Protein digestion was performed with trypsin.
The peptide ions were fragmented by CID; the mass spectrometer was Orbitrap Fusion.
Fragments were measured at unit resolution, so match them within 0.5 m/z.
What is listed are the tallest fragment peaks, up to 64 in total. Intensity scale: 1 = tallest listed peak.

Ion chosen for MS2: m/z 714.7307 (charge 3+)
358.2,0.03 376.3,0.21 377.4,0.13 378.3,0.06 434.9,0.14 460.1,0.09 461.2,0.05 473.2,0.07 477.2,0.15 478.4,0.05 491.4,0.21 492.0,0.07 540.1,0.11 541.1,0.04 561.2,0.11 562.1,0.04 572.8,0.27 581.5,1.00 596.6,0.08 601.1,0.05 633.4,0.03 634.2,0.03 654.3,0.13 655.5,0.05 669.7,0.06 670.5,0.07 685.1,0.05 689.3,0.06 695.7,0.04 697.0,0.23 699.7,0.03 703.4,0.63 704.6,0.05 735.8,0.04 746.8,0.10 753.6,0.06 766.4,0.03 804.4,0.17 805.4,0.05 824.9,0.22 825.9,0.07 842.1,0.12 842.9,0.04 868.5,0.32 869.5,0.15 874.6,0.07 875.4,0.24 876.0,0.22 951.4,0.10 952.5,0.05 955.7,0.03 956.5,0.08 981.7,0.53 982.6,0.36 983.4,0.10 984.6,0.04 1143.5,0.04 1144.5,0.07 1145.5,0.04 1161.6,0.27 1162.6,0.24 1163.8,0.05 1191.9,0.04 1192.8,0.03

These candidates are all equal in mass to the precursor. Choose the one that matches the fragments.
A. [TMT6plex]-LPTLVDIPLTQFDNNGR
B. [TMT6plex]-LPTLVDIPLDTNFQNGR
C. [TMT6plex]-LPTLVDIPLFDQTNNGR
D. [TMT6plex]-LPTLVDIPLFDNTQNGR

Chosen: C ([TMT6plex]-LPTLVDIPLFDQTNNGR). How many b and y ions does each candidate match? 11 for A, 11 for B, 14 for C and 12 for D.

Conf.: very strong
Peak annotations:
- b6²⁺, 434.9
- y4, 460.1
- b7²⁺, 491.4
- b8²⁺, 540.1
- y5, 561.2
- y5+i, 562.1
- y10²⁺, 581.5
- b9²⁺, 596.6
- b4, 654.3
- b4+i, 655.5
- y6, 689.3
- b5, 753.6
- y7, 804.4
- y7+i, 805.4
- b13²⁺, 842.1
- b6, 868.5
- b6+i, 869.5
- y8, 951.4
- y8+i, 952.5
- b7, 981.7
- b7+i, 982.6
- y10, 1161.6
- y10+i, 1162.6
- b9, 1191.9
- b9+i, 1192.8